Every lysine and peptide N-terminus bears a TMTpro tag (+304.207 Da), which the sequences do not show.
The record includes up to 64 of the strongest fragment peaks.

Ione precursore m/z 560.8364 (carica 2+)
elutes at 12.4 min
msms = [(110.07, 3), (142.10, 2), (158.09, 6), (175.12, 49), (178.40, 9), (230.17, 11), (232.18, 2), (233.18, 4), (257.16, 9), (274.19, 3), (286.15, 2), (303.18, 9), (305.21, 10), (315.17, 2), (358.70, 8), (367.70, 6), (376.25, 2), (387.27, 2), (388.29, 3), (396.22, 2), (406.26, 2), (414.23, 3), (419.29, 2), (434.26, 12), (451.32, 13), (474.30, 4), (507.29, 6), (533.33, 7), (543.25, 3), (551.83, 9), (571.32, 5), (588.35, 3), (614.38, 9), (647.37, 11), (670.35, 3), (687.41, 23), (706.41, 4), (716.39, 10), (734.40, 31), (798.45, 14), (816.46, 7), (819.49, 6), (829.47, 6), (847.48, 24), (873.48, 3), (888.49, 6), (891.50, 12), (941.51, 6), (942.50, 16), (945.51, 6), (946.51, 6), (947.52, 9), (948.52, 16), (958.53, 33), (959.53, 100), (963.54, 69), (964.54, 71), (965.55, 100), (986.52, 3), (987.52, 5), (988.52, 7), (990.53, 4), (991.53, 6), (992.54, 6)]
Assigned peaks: y1 +R 175.12, y2 +V 274.19, y3 +L 387.27, y4 +S 474.30, y5 +N 588.35, y6 +V 687.41, b1 +E 434.26, b2 +V 533.33, b3 +N 647.37, b4 +S 734.40, b5 +L 847.48, y1-NH3 158.09, y2-NH3 257.16, y5-NH3 571.32, b4-H2O 716.39, b5-H2O 829.47, a1 406.26, a4 706.41, a5 819.49, precursor-H2O^2 551.83, NSL internal 315.17, VNSL internal 414.23, whole tag 305.21
Best candidate: EVNSLVR (prob. 0.99)
Elemental formula: C42[13C]7H86N12[15N]2O15; Precursor error: +0.9 ppm; Cleavages seen: 6 of 6; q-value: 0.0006; Residues the ladder does not order: none

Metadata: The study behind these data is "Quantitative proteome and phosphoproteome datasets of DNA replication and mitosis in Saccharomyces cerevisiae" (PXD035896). Sampled organism(s): Saccharomyces cerevisiae. Sample conditions: strain: W303; material: cells; genotype: wild type; medium: YEPD (yeast extract, peptone, glucose); method: TMT isobaric labelling. Proteolytic enzyme: trypsin. For these spectra the fragmentation method was HCD.